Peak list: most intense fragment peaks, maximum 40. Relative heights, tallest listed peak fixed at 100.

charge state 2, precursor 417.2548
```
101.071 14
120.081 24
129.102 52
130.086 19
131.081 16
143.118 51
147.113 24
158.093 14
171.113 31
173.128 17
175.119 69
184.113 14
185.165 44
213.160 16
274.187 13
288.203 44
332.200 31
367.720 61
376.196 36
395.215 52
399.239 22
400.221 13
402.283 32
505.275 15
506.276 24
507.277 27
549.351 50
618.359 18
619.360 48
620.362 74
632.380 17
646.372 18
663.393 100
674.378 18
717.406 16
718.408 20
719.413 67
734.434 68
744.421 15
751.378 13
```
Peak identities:
- y1, 175.119
- y2, 274.187
- y3, 402.283
- y4, 549.351
- y5, 663.393
- y5 2+, 332.200
- y6, 734.434
- y6 2+, 367.720
- b2, 171.113
- y1-NH3, 158.093
- y5-NH3, 646.372
- y6-NH3, 717.406
- a2, 143.118
- imm(F), 120.081
Sequence: VANFKVR, very high, 99%
Modifications: none; Monoisotopic mass: 832.4919 Da; Cleavages seen: 6 of 6; Observed mass: 832.495 Da; Peptide ends: one end was not made by the enzyme; Order not fixed by the main ion series: none

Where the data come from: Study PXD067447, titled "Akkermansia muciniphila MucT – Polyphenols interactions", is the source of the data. organism=Akkermansia muciniphila ATCC BAA-835. Experimental condition: strain: MucT (ATCC BAA-835); material: cells; medium: basal medium; treatment: vehicle control; time: 21 h. Peptides were generated by digestion with trypsin. Peptides were fragmented with HCD and the spectra were recorded on Orbitrap Exploris 480.